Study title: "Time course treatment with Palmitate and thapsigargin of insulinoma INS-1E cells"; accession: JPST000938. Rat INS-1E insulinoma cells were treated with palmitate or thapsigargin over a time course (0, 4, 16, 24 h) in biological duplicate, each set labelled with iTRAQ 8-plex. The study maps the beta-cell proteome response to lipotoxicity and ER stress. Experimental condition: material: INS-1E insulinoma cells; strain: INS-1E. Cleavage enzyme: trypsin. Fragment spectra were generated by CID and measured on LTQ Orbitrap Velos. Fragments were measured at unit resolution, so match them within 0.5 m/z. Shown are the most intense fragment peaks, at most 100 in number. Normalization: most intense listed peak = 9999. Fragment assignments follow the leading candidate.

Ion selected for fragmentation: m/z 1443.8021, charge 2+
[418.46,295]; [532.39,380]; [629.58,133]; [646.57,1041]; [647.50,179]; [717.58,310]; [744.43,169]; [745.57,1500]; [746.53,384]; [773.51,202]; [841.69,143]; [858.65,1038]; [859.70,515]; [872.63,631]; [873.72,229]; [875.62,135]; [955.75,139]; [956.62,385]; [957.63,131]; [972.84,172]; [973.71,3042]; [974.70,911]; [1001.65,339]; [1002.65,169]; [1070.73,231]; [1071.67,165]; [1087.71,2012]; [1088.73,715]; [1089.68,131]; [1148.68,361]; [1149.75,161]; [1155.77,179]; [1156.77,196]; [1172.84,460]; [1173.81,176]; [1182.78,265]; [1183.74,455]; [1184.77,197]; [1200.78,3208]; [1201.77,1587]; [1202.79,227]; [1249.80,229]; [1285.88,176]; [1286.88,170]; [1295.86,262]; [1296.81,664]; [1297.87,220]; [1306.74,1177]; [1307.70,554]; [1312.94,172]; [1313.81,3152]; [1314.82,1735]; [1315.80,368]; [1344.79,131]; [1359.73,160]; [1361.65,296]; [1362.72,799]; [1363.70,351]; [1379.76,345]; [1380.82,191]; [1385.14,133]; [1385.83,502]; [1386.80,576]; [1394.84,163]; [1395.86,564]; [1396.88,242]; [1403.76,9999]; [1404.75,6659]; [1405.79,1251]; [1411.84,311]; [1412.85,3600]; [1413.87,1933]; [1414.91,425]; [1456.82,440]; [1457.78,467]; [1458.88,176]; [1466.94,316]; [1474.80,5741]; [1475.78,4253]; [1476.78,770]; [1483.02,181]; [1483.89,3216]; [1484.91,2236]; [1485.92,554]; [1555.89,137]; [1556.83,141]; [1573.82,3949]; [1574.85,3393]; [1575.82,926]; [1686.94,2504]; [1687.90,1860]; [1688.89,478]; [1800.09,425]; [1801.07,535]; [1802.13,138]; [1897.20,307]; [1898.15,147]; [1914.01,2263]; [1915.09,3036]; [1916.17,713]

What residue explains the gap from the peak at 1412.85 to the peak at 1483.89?
The distance between the peaks is 71.04, which fits the residue mass of alanine (A), 71.04.

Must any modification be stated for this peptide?
Modified: yes (an iTRAQ 8-plex tag on the N-terminus).

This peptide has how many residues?
It has 23 residues.

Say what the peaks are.
b1 (418.46), b3 (646.57), b3 13C (647.50), a4 (717.58), b4 (745.57), b4 13C (746.53), y6 (773.51), b5 (858.65), b5 13C (859.70), y7 (872.63), y7 13C (873.72), b6-NH3 (956.62), b6-NH3 13C (957.63), b6 (973.71), b6 13C (974.70), y8 (1001.65), y8 13C (1002.65), b7-NH3 (1070.73), b7-NH3 13C (1071.67), b7 (1087.71), b7 13C (1088.73), y9 (1148.68), y9 13C (1149.75), a8 (1172.84), b8-H2O (1182.78), b8-NH3 (1183.74), b8-NH3 13C (1184.77), b8 (1200.78), b8 13C (1201.77), y10 (1249.80), b9-H2O (1295.86), b9-NH3 (1296.81), b9-NH3 13C (1297.87), y11 (1306.74), y11 13C (1307.70), b9 (1313.81), b9 13C (1314.82), y12-H2O (1385.83), y12-NH3 (1386.80), b10-H2O (1394.84), b10-NH3 (1395.86), b10-NH3 13C (1396.88), y12 (1403.76), y12 13C (1404.75), b10 (1412.85), b10 13C (1413.87), y13-H2O (1456.82), y13-NH3 (1457.78), y13-NH3 13C (1458.88), b11-NH3 (1466.94), y13 (1474.80), y13 13C (1475.78), b11 (1483.89), b11 13C (1484.91), y14-H2O (1555.89), y14 (1573.82), y14 13C (1574.85), y15 (1686.94), y15 13C (1687.90), y16 (1800.09), y16 13C (1801.07), y17 (1914.01), y17 13C (1915.09)

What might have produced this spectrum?
1. (+304.21)-INNVIDNLIVAPGTFEVQIEEVR: 0.99

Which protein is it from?
RCG62739, isoform CRA_b (rCG_62739, A6J6M3, Rattus norvegicus), residues 81 to 103 (not unique: other genes encoding it, 1).

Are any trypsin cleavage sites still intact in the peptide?
None were missed.

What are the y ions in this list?
y6, y7, y8, y9, y10, y11, y12, y13, y14, y15, y16 and y17.

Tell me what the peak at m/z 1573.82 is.
What appears at m/z 1573.82 is y14, namely the last 14 residues (VAPGTFEVQIEEVR), charge 1+.